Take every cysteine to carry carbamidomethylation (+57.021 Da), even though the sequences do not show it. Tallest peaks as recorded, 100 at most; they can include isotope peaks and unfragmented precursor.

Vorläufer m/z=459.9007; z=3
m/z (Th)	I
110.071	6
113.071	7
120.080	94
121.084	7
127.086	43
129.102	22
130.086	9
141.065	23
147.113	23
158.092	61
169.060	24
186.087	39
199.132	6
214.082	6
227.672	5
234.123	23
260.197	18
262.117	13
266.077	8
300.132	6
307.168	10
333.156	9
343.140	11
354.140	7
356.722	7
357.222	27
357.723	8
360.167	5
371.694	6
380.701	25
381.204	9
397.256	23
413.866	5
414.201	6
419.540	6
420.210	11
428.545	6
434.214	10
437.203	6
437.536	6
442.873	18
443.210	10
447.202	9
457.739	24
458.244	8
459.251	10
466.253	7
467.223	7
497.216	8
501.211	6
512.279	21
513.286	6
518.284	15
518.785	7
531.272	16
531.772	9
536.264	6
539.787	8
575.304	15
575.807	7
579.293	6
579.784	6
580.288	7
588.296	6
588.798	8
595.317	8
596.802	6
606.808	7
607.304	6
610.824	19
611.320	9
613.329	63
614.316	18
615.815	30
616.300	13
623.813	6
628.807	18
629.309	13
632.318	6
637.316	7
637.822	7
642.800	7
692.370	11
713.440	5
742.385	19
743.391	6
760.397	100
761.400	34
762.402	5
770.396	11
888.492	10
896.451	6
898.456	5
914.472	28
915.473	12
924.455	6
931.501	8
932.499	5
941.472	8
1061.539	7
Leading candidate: NANFK[+43.0058]FTDHLK
Probability correct: 0.90
PTMs: carbamylation on K5
Chemical formula: C62H92N18O18
Cleavages seen: 10 of 10
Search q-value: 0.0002
Protein: Haptoglobin (HP, P00738)
Observed mass: 1376.680 Da
Residues the ladder does not order: none
Fragment annotation: 147.113 (y1), 260.197 (y2), 397.256 (y3), 199.132 (y3++), 512.279 (y4), 613.329 (y5), 307.168 (y5++), 760.397 (y6), 380.701 (y6++), 931.501 (y7), 466.253 (y7++), 539.787 (y8++), 596.802 (y9++), 632.318 (y10++), 186.087 (b2), 300.132 (b3), 447.202 (b4), 616.300 (b10++), 129.102 (y1-H2O), 130.086 (y1-NH3), 595.317 (y5-H2O), 742.385 (y6-H2O), 371.694 (y6-H2O++), 914.472 (y7-NH3), 457.739 (y7-NH3++), 1061.539 (y8-NH3), 531.272 (y8-NH3++), 588.296 (y9-NH3++), 623.813 (y10-NH3++), 169.060 (b2-NH3), 158.092 (a2), 234.123 (internal NF-CO), 262.117 (internal NF), 333.156 (internal ANF), 354.140 (internal TDH), 467.223 (internal TDHL), 501.211 (internal FTDH), 580.288 (internal NFK[+43.0058]F), 110.071 (imm H), 120.080 (imm F), 121.084 (imm F iso1), 381.204 (y6++ iso1), 458.244 (y7-NH3++ iso1), 513.286 (y4 iso1), 531.772 (y8-NH3++ iso1), 743.391 (y6-H2O iso1), 761.400 (y6 iso1), 762.402 (y6 iso2), 915.473 (y7-NH3 iso1), 932.499 (y7 iso1)

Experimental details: Sample from Homo sapiens. Sample details: material: colon biopsy tissue; clinical group: severe ulcerative colitis; treatment: none (no infliximab history). enzyme=trypsin. Instrument: Orbitrap Exploris 480, HCD.